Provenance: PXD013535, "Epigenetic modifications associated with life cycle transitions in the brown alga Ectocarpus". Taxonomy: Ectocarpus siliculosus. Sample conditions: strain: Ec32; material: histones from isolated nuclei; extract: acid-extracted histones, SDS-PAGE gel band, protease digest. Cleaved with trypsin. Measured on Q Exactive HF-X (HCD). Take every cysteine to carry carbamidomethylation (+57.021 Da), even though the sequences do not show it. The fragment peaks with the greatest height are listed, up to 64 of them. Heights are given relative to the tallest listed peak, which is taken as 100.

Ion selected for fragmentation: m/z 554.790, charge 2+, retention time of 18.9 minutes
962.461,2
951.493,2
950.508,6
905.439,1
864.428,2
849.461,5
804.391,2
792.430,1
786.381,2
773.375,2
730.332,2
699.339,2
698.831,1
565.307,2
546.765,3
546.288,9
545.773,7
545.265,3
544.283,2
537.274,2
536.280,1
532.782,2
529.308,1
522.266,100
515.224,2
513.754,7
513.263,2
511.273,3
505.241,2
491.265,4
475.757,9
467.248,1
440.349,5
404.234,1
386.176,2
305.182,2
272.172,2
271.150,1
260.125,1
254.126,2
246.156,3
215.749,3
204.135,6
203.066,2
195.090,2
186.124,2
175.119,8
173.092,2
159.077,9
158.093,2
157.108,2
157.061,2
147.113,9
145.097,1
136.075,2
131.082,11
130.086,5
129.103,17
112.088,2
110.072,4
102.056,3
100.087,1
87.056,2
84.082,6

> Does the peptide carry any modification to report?
Modifications to report: none.

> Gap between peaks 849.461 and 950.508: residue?
The observed gap, 101.047, agrees with the residue mass of threonine (T), 101.048.

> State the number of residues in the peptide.
Number of residues: 11.

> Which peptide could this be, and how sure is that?
  SATGARPYTGK, probability 99%

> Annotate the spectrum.
129.103 (y1-H2O); 131.082 (a2); 159.077 (b2); 147.113 (y1); 475.757 (y9++); 546.288 (precursor-NH3++); 84.082 (imm. K-NH3); 950.508 (y9); 204.135 (y2); 849.461 (y8); 130.086 (y1-NH3); 511.273 (y10++); 112.088 (imm. R-NH3); 305.182 (y3); 544.283 (b6); 786.381 (b8-H2O); 136.075 (imm. Y); 962.461 (b10); 804.391 (b8); 186.124 (y2-H2O); 565.307 (y5); 905.439 (b9); 467.248 (y9-NH3++); 260.125 (b3); 792.430 (y7)

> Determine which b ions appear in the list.
b2, b3, b6, b8, b9 and b10.

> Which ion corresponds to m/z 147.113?
m/z 147.113: y1, the last residue (K), charge 1+.

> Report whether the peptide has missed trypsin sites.
No missed cleavages.

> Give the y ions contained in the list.
y1, y2, y3, y5, y7, y8, y9 and y10.